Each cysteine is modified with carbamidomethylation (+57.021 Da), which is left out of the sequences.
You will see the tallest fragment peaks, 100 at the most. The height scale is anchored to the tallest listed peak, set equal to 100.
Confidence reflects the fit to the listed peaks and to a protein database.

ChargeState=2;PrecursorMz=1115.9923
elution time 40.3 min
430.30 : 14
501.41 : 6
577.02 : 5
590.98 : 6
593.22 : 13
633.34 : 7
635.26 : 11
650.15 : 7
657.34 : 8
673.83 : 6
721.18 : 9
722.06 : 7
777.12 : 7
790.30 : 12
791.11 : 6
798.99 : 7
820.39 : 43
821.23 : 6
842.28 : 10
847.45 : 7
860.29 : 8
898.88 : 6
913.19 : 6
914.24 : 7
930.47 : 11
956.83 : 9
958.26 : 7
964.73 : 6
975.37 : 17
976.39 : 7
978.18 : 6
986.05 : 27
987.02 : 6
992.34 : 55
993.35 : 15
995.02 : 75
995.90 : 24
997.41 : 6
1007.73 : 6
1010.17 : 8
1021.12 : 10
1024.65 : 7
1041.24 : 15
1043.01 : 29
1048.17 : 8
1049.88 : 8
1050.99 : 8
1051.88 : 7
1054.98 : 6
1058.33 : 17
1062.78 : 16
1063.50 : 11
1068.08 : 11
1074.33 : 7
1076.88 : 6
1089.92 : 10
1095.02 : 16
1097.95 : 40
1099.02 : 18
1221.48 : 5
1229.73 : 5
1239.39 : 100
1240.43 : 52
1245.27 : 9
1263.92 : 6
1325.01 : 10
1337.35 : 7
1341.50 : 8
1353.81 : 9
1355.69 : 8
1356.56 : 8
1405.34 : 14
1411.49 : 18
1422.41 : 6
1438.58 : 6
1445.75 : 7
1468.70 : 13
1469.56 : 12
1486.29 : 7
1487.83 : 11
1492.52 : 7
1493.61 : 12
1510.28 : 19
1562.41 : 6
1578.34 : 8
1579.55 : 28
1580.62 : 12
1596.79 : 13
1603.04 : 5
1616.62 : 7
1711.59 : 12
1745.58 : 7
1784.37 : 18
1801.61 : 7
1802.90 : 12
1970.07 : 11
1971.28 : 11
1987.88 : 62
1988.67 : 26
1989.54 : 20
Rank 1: IEYNDQNDGSCDVKYWPK (prob. 0.99)
Molecular formula: C97H139N25O34S
Calculated monoisotopic mass: 2229.9637 Da
Bond coverage: 11 of 17
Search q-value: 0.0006
Protein match: Filamin-B (FLNB, O75369)
Location: 594-611
Organism: Homo sapiens
Observed mass: 2229.970 Da
Order not fixed by the main ion series: I1-E2, Y3-N4, N7-D8, G9-D12
What each peak is: 430.30 = y3, 593.22 = y4, 635.26 = b5, 721.18 = y5, 798.99 = y13 2+, 820.39 = y6, 821.23 = y6 M+1, 860.29 = b7-NH3, 975.37 = b8-NH3, 976.39 = b8-NH3 M+1, 992.34 = b8, 993.35 = b8 M+1, 995.02 = y16 2+, 1043.01 = b17 2+, 1221.48 = y10-H2O, 1239.39 = y10, 1240.43 = y10 M+1, 1411.49 = b12, 1468.70 = y12, 1469.56 = y12 M+1, 1492.52 = b13-H2O, 1493.61 = b13-NH3, 1510.28 = b13, 1579.55 = y13-NH3, 1580.62 = y13-NH3 M+1, 1596.79 = y13, 1711.59 = y14, 1801.61 = b15, 1987.88 = b16

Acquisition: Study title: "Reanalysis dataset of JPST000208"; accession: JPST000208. Sample source (organism): Homo sapiens. Enzyme: trypsin. Spectra from LTQ Orbitrap Velos. MS2 resolution: low (0.5 m/z tolerance).